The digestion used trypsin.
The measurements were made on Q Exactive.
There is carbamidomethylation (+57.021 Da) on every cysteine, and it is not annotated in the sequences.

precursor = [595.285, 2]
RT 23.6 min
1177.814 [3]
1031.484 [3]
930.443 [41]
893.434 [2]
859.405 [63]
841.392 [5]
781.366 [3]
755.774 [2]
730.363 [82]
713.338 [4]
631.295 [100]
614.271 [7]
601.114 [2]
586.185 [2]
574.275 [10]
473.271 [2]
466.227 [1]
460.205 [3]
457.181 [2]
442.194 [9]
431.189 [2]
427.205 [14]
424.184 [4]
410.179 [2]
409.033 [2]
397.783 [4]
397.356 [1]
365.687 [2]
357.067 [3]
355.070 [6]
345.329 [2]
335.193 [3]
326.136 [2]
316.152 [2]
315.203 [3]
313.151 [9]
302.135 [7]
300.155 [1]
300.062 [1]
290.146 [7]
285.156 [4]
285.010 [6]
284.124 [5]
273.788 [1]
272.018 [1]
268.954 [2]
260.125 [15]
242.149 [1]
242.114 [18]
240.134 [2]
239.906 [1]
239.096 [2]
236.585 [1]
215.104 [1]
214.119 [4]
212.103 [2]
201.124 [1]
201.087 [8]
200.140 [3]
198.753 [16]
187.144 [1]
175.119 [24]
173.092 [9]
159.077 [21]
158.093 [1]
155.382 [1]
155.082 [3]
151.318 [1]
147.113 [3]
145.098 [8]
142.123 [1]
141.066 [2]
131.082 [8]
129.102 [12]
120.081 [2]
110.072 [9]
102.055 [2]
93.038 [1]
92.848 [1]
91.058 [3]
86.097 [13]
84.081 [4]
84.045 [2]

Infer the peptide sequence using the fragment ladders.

A neutral mass of 1188.555 Da follows from the precursor at m/z 595.285 with charge 2+.

y ladder, starting at 19.018 for water plus a proton, read from the C-terminus:
y1 175.119: +156.101 = R
y2 290.146: +115.027 = D
y3 427.205: +137.059 = H
y4 574.275: +147.070 = F
y5 631.295: +57.020 = G
y6 730.363: +99.068 = V
y7 859.405: +129.042 = E
y8 930.443: +71.038 = A
y9 1031.484: +101.041 = T
What is left from the last y ion to MH+: 158.08 = a gap consistent with A + S, or G + T

Starting from a proton (1.007), the b series reads from the N-terminus:
b2 159.077: +158.070 = a gap consistent with A + S, or G + T
b3 260.125: +101.048 = T
b5 460.205: +200.080 = a gap consistent with A + E

That gives <gap 158.070>TAEVGFHDR; these steps do not settle the rest.

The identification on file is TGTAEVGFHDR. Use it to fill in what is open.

158.070 = TG (calculated 158.069)
Whole peptide: calculated 1188.552 Da, measured 1188.555.

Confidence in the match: 99%
Annotation: Imm-E-18 84.045 | Imm-E 102.055 | Imm-H 110.072 | Imm-F 120.081 | a2 131.082 | b2-18 141.066 | int(TA-28) 145.098 | int(TA-18) 155.082 | y1-17 158.093 | b2 159.077 | int(TA) 173.092 | y1 175.119 | int(AE) 201.087 | b3-18 242.114 | b3 260.125 | int(TAE-18) 284.124 | y2 290.146 | int(AEV) 300.155 | int(TAE) 302.135 | b4-18 313.151 | y5(2+) 316.152 | y6(2+) 365.687 | y3-17 410.179 | y3 427.205 | b5-18 442.194 | int(GFHD) 457.181 | b5 460.205 | y4 574.275 | y5-17 614.271 | y5 631.295 | y6-17 713.338 | y6 730.363 | y7-18 841.392 | y7 859.405 | y8 930.443 | y9 1031.484